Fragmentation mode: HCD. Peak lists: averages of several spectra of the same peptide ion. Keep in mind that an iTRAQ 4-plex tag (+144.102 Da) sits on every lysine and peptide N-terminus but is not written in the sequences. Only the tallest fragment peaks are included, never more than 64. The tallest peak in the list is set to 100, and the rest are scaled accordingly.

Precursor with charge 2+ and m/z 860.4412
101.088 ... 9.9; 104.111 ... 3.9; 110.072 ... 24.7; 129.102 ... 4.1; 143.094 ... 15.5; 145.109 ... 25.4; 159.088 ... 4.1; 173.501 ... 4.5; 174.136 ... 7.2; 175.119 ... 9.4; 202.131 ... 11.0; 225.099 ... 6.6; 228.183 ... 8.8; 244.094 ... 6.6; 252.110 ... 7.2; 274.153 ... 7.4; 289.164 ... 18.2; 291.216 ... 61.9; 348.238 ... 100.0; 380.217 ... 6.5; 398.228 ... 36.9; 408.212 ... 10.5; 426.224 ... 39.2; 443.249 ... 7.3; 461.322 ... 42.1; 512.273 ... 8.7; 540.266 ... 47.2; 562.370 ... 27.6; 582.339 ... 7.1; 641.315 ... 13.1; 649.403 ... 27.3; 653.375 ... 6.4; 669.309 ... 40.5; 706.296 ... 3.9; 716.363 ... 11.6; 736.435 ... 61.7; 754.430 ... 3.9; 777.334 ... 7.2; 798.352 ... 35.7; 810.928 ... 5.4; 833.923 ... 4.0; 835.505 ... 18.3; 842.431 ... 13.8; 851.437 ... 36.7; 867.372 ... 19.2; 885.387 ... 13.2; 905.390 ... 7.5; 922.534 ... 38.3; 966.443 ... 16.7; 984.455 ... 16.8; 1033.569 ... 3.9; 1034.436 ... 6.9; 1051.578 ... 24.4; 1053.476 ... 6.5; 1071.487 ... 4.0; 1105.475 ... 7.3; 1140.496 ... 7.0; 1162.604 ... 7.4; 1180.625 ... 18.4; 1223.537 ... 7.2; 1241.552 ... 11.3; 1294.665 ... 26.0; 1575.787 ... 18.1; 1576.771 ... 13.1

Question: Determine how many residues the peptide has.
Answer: 14 residues in total.

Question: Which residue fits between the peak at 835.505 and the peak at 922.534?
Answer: With a residue mass of 87.032, serine (S) matches the gap of 87.029.

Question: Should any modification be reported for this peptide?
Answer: None to report.

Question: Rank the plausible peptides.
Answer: GSHNEESVSSTLGK
How sure: high, 99%
Runners-up: none found

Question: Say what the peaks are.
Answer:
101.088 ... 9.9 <none>; 104.111 ... 3.9 <none>; 110.072 ... 24.7 <H immonium>; 129.102 ... 4.1 <none>; 143.094 ... 15.5 <none>; 145.109 ... 25.4 <intact tag>; 159.088 ... 4.1 <none>; 173.501 ... 4.5 <none>; 174.136 ... 7.2 <a1>; 175.119 ... 9.4 <none>; 202.131 ... 11.0 <b1>; 225.099 ... 6.6 <internal-SH>; 228.183 ... 8.8 <none>; 244.094 ... 6.6 <internal-NE>; 252.110 ... 7.2 <internal-HN>; 274.153 ... 7.4 <none>; 289.164 ... 18.2 <b2>; 291.216 ... 61.9 <y1>; 348.238 ... 100.0 <y2>; 380.217 ... 6.5 <none>; 398.228 ... 36.9 <a3>; 408.212 ... 10.5 <b3-H2O>; 426.224 ... 39.2 <b3>; 443.249 ... 7.3 <none>; 461.322 ... 42.1 <y3>; 512.273 ... 8.7 <a4>; 540.266 ... 47.2 <b4>; 562.370 ... 27.6 <y4>; 582.339 ... 7.1 <none>; 641.315 ... 13.1 <a5>; 649.403 ... 27.3 <y5>; 653.375 ... 6.4 <none>; 669.309 ... 40.5 <b5>; 706.296 ... 3.9 <none>; 716.363 ... 11.6 <y12++>; 736.435 ... 61.7 <y6>; 754.430 ... 3.9 <none>; 777.334 ... 7.2 <none>; 798.352 ... 35.7 <b6>; 810.928 ... 5.4 <none>; 833.923 ... 4.0 <none>; 835.505 ... 18.3 <y7>; 842.431 ... 13.8 <none>; 851.437 ... 36.7 <p-H2O++>; 867.372 ... 19.2 <b7-H2O>; 885.387 ... 13.2 <b7>; 905.390 ... 7.5 <none>; 922.534 ... 38.3 <y8>; 966.443 ... 16.7 <b8-H2O>; 984.455 ... 16.8 <b8>; 1033.569 ... 3.9 <y9-H2O>; 1034.436 ... 6.9 <none>; 1051.578 ... 24.4 <y9>; 1053.476 ... 6.5 <b9-H2O>; 1071.487 ... 4.0 <b9>; 1105.475 ... 7.3 <none>; 1140.496 ... 7.0 <none>; 1162.604 ... 7.4 <y10-H2O>; 1180.625 ... 18.4 <y10>; 1223.537 ... 7.2 <none>; 1241.552 ... 11.3 <b11-H2O>; 1294.665 ... 26.0 <y11>; 1575.787 ... 18.1 <none>; 1576.771 ... 13.1 <none>

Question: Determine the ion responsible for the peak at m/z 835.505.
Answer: At m/z 835.505: y7, corresponding to the last 7 residues (VSSTLGK), charge 1+.

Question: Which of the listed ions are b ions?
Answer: b1, b2, b3, b4, b5, b6, b7, b8 and b9.

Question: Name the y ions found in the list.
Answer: y1, y2, y3, y4, y5, y6, y7, y8, y9, y10, y11 and y12.